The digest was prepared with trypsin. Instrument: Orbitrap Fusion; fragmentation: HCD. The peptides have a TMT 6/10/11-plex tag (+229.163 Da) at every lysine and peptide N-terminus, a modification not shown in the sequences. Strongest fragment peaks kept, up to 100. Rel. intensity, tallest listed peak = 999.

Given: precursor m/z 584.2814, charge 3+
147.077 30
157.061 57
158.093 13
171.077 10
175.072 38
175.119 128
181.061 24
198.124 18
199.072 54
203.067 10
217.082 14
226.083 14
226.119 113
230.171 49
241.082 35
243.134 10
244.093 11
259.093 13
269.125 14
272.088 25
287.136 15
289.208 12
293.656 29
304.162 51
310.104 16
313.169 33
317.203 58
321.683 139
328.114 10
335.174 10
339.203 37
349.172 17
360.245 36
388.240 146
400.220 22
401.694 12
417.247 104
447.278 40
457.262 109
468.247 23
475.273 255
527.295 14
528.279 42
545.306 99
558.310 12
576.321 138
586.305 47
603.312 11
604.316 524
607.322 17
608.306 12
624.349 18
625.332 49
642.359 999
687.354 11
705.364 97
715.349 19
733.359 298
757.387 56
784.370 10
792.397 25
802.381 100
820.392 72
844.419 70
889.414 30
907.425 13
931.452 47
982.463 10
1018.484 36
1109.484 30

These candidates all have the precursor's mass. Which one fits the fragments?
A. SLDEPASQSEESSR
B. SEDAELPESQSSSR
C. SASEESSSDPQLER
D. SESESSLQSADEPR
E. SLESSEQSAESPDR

Option: C; peptide: SASEESSSDPQLER. Number of matched b and y ions: 3 for A, 2 for B, 18 for C, 4 for D and 3 for E.

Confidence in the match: secure
Annotated peaks: 147.077 = int SS-CO, 157.061 = int SS-H2O, 158.093 = y1-NH3, 175.072 = int SS, 175.119 = y1, 198.124 = int PQ-CO, 199.072 = int SE-H2O, 203.067 = int SD, 217.082 = int SE, 226.119 = int PQ, 230.171 = whole tag, 241.082 = int EE-H2O, 243.134 = int LE, 259.093 = int EE, 287.136 = y2-NH3, 289.208 = a1, 304.162 = y2, 313.169 = y5-NH3(2+), 317.203 = b1, 321.683 = y5(2+), 339.203 = int PQL, 360.245 = a2, 388.240 = b2, 400.220 = y3-NH3, 417.247 = y3, 447.278 = a3, 457.262 = b3-H2O, 468.247 = int PQLE, 475.273 = b3, 527.295 = y4-H2O, 528.279 = y4-NH3, 545.306 = y4, 576.321 = a4, 586.305 = b4-H2O, 604.316 = b4, 624.349 = y5-H2O, 625.332 = y5-NH3, 642.359 = y5, 705.364 = a5, 715.349 = b5-H2O, 733.359 = b5, 757.387 = y6, 792.397 = a6, 802.381 = b6-H2O, 820.392 = b6, 844.419 = y7, 889.414 = b7-H2O, 907.425 = b7, 931.452 = y8, 1018.484 = y9, 1109.484 = b9